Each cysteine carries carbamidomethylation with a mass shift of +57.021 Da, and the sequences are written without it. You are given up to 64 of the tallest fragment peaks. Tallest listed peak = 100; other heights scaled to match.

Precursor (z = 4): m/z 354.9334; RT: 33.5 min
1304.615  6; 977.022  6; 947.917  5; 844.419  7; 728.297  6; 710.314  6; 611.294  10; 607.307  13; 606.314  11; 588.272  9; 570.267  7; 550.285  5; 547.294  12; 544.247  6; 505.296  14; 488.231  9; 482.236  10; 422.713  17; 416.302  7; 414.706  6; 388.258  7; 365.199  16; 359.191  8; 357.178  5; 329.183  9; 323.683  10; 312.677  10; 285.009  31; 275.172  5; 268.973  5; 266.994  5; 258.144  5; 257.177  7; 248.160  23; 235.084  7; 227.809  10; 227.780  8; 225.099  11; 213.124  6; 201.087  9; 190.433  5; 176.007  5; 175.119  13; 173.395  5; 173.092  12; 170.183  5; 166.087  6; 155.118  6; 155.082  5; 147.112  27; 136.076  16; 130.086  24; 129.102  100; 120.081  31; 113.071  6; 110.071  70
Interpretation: LKAEMDSHKETK (99%)
Elemental formula: C59H101N17O21S
Monoisotopic mass: 1415.7079 Da
Matched intensity: 52%
Cleavages seen: 7 of 11
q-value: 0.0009
Organism: Mus musculus
Observed mass: 1415.704 Da
Residues whose order the peaks leave open: L1-K2, A3-E4, S7-H8, K9-E10
Peak identities: H immonium = 110.071, y1-H2O = 129.102, y1-NH3 = 130.086, y1 = 147.112, b4-NH3++ = 213.124, y2 = 248.160, y5-H2O++ = 312.677, internal-KAE = 329.183, y3-H2O = 359.191, y6++ = 365.199, y7++ = 422.713, internal-SHKE = 482.236, y8++ = 488.231, y4 = 505.296, y9-NH3++ = 544.247, y10++ = 588.272, y7 = 844.419

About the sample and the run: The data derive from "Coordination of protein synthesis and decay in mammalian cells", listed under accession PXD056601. The biological source of the sample is Mus musculus. The proteins were cleaved with trypsin. Fragmentation was carried out by HCD, with Orbitrap Exploris 480 as the instrument.